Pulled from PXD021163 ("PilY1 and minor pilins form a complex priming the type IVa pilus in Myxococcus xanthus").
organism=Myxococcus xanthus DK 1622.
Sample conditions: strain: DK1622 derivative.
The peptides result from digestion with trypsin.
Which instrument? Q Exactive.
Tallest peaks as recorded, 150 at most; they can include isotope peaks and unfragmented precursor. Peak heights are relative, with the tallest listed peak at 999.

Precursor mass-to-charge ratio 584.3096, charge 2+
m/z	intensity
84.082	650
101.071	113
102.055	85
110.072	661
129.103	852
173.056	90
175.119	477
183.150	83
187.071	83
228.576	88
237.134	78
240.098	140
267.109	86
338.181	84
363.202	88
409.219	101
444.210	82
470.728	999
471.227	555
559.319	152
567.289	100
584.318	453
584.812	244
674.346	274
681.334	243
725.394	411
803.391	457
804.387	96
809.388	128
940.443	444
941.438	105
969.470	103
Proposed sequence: KVHEDLAAER (prob. 0.99)
Formula: C49H82N16O17
Matched intensity: 59%
Bonds covered: 5 of 9
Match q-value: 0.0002
Taxon: Myxococcus xanthus
Measured neutral mass: 1166.605 Da
Residues whose order the peaks leave open: K1-V2, L6-E9
Annotated peaks: 175.119 y1, 559.319 y5, 674.346 y6, 803.391 y7, 940.443 y8, 470.728 y8(2+), 237.134 internal-VH, 267.109 internal-HE, 84.082 imm K-NH3, 102.055 imm E, 110.072 imm H, 471.227 y8(2+)+i, 804.387 y7+i, 941.438 y8+i
Probably co-isolated: DGGEQNSAAYR [z=2] - 173.056 b2, 338.181 y2, 409.219 y3, 567.289 y5, 681.334 y6, 809.388 y7